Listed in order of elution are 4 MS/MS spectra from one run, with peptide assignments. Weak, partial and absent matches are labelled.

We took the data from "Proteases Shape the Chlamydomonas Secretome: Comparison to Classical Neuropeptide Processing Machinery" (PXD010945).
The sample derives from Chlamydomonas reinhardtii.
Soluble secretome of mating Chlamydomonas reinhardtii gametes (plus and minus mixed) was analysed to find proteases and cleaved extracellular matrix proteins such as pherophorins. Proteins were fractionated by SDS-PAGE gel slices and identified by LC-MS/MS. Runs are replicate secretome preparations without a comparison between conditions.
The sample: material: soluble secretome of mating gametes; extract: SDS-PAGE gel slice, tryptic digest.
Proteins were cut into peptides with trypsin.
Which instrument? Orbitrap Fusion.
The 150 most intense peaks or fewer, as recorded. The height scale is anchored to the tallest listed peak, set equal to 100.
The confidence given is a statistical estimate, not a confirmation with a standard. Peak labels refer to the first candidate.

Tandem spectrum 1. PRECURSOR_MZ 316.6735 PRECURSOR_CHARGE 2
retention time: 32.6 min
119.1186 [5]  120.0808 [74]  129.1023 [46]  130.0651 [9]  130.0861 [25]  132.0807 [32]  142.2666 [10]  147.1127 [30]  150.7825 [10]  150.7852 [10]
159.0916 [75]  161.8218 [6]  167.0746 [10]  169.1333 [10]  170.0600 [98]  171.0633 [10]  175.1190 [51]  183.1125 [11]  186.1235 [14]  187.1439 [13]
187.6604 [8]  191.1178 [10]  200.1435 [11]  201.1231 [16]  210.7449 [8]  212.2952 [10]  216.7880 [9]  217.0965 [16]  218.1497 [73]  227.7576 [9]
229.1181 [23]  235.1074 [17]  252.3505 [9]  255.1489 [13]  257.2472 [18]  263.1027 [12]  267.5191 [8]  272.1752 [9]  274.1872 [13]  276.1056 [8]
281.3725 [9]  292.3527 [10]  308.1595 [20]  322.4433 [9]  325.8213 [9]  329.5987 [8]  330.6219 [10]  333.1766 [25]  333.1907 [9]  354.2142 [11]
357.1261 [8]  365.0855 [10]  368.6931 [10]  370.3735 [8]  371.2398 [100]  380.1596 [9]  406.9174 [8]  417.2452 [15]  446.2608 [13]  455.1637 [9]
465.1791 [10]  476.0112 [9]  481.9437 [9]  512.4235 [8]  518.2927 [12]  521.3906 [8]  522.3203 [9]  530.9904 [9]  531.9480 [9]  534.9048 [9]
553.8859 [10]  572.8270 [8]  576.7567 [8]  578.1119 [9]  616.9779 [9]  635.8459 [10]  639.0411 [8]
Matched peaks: -
Likeliest peptide: unknown

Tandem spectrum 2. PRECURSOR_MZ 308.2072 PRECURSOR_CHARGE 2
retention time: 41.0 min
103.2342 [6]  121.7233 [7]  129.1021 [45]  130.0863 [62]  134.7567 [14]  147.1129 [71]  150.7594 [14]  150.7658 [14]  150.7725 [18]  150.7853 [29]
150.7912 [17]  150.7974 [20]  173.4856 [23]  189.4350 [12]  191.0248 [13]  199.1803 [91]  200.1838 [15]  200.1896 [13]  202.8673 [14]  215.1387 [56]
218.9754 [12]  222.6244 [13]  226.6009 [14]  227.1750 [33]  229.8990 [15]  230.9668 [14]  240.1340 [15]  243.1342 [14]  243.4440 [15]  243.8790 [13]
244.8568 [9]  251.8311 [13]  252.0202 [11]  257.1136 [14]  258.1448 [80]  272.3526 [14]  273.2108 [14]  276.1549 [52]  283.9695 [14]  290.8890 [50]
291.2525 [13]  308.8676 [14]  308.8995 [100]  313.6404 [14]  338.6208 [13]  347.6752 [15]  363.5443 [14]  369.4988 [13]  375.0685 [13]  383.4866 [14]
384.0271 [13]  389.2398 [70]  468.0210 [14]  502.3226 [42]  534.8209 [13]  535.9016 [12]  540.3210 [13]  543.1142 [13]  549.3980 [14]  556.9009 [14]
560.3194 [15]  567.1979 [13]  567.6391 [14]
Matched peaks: -
Likeliest peptide: unidentified

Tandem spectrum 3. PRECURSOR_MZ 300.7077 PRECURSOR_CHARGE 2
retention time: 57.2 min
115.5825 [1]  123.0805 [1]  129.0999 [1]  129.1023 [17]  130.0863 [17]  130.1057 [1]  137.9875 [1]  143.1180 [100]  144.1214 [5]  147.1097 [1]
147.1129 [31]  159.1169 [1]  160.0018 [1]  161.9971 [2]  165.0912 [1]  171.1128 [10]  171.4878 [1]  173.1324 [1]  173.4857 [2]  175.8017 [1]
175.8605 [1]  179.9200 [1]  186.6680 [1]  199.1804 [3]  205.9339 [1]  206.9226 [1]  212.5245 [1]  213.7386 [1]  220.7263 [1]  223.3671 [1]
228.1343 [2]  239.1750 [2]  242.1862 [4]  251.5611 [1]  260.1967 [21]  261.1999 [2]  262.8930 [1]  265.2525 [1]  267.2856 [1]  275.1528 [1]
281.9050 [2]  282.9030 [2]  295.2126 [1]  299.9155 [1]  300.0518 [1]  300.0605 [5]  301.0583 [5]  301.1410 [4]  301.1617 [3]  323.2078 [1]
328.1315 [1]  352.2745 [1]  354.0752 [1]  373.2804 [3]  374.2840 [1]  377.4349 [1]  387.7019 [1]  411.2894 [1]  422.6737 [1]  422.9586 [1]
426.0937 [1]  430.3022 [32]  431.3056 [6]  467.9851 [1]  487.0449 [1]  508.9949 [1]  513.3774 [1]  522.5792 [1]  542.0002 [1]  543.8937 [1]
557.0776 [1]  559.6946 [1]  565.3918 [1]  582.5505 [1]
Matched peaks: -
Likeliest peptide: no peptide assigned

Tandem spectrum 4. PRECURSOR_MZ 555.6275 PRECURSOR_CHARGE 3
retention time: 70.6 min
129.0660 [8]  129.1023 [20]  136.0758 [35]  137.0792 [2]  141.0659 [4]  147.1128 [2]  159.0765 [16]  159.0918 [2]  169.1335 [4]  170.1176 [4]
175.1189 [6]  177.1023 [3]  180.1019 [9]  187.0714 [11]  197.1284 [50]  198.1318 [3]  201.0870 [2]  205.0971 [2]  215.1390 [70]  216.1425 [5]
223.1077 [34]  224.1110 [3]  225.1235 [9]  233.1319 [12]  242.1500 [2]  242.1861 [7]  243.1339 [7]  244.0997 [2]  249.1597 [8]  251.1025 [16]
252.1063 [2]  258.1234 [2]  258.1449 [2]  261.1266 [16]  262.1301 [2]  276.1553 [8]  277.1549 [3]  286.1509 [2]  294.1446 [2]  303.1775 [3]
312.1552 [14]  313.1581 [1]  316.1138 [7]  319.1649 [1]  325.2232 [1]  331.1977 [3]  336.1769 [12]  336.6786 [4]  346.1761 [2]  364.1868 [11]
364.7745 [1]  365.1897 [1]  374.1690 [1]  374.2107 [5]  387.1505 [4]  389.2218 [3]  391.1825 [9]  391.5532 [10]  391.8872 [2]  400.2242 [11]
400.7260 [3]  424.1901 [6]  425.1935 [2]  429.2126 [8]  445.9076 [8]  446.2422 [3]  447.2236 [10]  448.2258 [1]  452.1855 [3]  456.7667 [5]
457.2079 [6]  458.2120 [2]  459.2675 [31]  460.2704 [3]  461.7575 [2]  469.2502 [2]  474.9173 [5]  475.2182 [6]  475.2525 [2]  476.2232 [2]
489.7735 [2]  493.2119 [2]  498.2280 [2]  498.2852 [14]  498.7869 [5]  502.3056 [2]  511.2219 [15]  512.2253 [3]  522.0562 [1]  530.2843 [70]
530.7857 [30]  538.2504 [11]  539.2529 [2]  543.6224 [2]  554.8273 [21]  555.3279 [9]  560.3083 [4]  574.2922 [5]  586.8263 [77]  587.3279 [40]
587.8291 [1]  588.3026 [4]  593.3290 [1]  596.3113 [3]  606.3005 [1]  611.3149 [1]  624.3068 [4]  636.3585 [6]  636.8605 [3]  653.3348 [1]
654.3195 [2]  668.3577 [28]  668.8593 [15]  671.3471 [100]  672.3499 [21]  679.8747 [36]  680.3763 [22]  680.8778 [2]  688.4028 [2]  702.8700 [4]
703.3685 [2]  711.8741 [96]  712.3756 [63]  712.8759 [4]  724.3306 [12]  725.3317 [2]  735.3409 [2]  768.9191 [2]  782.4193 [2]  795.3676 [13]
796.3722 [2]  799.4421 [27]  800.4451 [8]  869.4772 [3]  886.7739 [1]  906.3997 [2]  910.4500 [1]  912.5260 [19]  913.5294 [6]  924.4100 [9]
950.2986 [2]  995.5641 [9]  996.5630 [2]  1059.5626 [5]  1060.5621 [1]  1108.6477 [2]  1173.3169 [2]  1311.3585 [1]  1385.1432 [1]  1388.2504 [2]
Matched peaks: -
Likeliest peptide: unknown